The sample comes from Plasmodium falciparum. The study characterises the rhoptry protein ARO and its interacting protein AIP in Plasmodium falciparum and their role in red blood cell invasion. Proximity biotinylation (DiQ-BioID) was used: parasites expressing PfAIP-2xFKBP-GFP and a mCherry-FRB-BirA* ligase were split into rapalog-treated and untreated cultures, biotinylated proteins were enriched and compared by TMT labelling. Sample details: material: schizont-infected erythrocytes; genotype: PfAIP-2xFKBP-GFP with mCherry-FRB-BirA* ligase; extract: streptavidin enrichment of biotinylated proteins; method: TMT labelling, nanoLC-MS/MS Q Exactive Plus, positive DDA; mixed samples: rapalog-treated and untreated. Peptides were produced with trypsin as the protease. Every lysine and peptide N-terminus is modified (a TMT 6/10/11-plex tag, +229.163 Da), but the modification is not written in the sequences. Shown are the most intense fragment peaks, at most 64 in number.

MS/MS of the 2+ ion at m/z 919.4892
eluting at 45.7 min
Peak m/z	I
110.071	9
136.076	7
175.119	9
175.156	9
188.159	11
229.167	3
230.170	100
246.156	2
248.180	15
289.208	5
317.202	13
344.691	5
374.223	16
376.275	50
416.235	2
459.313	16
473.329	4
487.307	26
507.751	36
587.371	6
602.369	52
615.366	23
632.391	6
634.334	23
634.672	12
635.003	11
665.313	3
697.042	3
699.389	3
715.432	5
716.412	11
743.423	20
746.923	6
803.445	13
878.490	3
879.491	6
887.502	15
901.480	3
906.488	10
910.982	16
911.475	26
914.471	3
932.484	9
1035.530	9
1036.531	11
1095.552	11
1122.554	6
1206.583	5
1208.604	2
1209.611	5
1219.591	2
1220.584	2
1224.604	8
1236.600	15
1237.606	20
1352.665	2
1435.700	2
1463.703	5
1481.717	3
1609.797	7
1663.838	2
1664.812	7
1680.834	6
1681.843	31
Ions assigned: 376.275 = y1 | 602.369 = y3 | 716.412 = y4 | 803.445 = y5 | 932.484 = y6 | 1095.552 = y7 | 317.202 = b1 | 374.223 = b2 | 487.307 = b3 | 615.366 = b4 | 743.423 = b5 | 906.488 = b6 | 1035.530 = b7 | 1122.554 = b8 | 1236.600 = b9 | 699.389 = y4-NH3 | 914.471 = y6-H2O | 1206.583 = y8-NH3 | 289.208 = a1 | 459.313 = a3 | 587.371 = a4 | 715.432 = a5 | 878.490 = a6 | 1208.604 = a9 | 136.076 = imm Y | 230.170 = cleaved tag | 1036.531 = b7 isotope | 1237.606 = b9 isotope
Proposed sequence: SGLQQYESNPEK [0.99]
Modifications: only the fixed ones
Backbone bonds with an ion: 10 of 11
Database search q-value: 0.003
Taxon: Plasmodium falciparum
Residues whose order the peaks leave open: P10-E11